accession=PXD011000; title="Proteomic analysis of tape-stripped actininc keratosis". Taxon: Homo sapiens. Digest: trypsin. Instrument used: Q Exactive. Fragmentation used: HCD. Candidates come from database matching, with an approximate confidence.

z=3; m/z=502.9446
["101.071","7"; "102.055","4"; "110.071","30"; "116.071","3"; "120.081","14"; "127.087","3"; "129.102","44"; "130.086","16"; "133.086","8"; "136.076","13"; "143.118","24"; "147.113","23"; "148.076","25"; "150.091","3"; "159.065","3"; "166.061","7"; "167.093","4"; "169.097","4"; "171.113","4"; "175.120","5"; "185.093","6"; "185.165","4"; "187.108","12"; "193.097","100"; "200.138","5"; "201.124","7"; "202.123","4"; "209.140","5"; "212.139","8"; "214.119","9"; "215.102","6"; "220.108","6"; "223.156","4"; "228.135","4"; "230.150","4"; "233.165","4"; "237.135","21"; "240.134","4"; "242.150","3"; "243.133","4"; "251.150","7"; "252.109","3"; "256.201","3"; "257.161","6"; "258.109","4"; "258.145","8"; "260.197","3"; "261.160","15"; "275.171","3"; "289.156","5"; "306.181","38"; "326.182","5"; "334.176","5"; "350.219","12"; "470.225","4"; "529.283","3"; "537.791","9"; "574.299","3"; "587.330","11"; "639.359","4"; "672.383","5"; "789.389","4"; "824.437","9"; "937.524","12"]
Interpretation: [Carbamidomethyl]-YIVHLGQHNLQK - 60%
Identified fragments: 101.071 Imm-Q, 110.071 Imm-H, 129.102 y1-H2O, 130.086 y1-NH3, 136.076 Imm-Y, 143.118 internal LG-CO, 147.113 y1, 171.113 internal LG, 193.097 a1, 200.138 internal NL-CO, 209.140 internal VH-CO, 223.156 internal HL-CO, 228.135 internal NL, 237.135 internal VH, 242.150 internal LQ, 251.150 internal HL, 252.109 internal HN, 257.161 y2-H2O, 258.145 y2-NH3, 275.171 y2, 306.181 a2, 334.176 b2, 350.219 internal IVH, 529.283 y9-NH3(2+), 537.791 y9(2+), 587.330 y10(2+), 639.359 y5, 824.437 y7, 937.524 y8